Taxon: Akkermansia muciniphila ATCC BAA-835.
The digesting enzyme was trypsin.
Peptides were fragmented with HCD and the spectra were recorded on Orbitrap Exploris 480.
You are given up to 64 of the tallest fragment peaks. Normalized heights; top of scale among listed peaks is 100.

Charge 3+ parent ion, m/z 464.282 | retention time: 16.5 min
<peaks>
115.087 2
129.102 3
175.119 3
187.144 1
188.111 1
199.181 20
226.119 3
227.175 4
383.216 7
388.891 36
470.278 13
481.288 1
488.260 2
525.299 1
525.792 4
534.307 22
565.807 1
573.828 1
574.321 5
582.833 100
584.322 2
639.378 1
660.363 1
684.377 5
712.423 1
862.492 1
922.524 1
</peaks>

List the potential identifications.
LIPQVRPVANQR [99%]

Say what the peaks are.
y1+ (175.119) | a2+ (199.181) | PQ internal (226.119) | b2+ (227.175) | y10+++ (388.891) | y8++ (470.278) | PQVR internal (481.288) | y4+ (488.260) | y9-NH3++ (525.792) | y9++ (534.307) | y10-NH3++ (574.321) | y10++ (582.833) | y11++ (639.378) | y6+ (684.377) | y8-NH3+ (922.524)